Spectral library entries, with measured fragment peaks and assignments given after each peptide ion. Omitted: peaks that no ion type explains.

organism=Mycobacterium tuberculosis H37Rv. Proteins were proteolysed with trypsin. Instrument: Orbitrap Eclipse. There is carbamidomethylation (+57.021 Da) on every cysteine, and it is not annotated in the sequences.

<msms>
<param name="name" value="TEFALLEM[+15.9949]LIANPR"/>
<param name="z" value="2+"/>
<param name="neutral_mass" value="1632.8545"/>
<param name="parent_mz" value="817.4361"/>
<moz>120.0808 175.1192 203.1028 231.0973 272.1723 332.1962 378.1675 386.2161 390.1683 431.1949 449.2029 457.2531 544.2791 562.2881 570.3375 657.3600 675.3792 683.4177 766.4557 785.4335 830.4572 895.5004 951.4513 959.4991 1008.5833 1072.5811 1185.6613 1192.7062 1256.7065</moz>
<height>18 14 29 66 88 12 51 65 15 20 45 71 25 17 43 13 11 37 29 12 36 69 18 100 80 100 46 23 20</height>
<annotation>"immonium F" "y1" "a2" "b2" "y2" "internal FAL" "b3" "y3" "internal LEM[+15.9949]" "b4-H2O" "b4" "y4" "b5-H2O" "b5" "y5" "b6-H2O" "b6" "y6" "y7-CH4SO" "p-CH4SO++" "y7" "y8-CH4SO" "b8" "y8" "y9-CH4SO" "y9" "y10" "y11-CH4SO" "y11"</annotation>
</msms>
Certainty: 99%

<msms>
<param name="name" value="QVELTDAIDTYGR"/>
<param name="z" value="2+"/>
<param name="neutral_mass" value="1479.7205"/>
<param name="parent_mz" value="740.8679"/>
<moz>136.0761 158.0923 175.1188 187.1440 200.1392 210.1231 211.1079 215.1388 228.1344 229.1191 232.1411 243.1342 339.1670 340.1525 357.1778 395.2070 452.2504 496.2513 554.2859 611.2808 668.3278 669.3118 724.3643 731.8648 795.4006 910.4257 1011.4753 1124.5601 1235.5861 1253.5988</moz>
<height>6 4 12 4 43 17 16 7 18 4 10 5 29 23 25 4 8 35 8 31 5 7 24 59 57 63 100 44 19 92</height>
<annotation>"immonium Y" "y1-NH3" "y1" "internal LT-CO" "a2" "b2-H2O" "b2-NH3" "internal LT" "b2" "internal VE" "y2" "internal EL" "b3-H2O" "b3-NH3" "b3" "y3" "b4-H2O" "y4" "b5-NH3" "y5" "b6-H2O" "b6-NH3" "y6" "p-H2O++" "y7" "y8" "y9" "y10" "y11-H2O" "y11"</annotation>
</msms>
Certainty: 99%

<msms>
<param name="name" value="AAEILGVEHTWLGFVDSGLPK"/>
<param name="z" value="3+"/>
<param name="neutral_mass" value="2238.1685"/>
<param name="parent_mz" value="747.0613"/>
<moz>115.0864 120.0806 129.1021 143.0817 159.0916 183.1495 201.0868 211.1441 226.1559 244.1659 272.1240 357.2131 385.2090 397.2433 501.3066 554.2406 616.3359 715.4018 720.3664 728.8803 862.4556 871.4500 919.4897 927.9938 1003.5197 1032.5723 1218.6469 1319.6960 1320.7029</moz>
<height>31 33 27 57 15 17 14 16 16 100 66 22 58 17 24 14 29 20 15 25 31 64 90 55 15 29 28 18 26</height>
<annotation>"a2" "immonium F" "y1-H2O" "b2" "immonium W" "internal LP-CO" "internal AE" "internal LP" "y2-H2O" "y2" "b3" "a4" "b4" "y4-NH3" "y5" "internal EHTW" "y6" "y7" "y13-NH3++" "y13++" "y8" "y16++" "y9" "y17++" "b10-H2O" "y10" "y11" "y12" "b12"</annotation>
</msms>
Certainty: 99%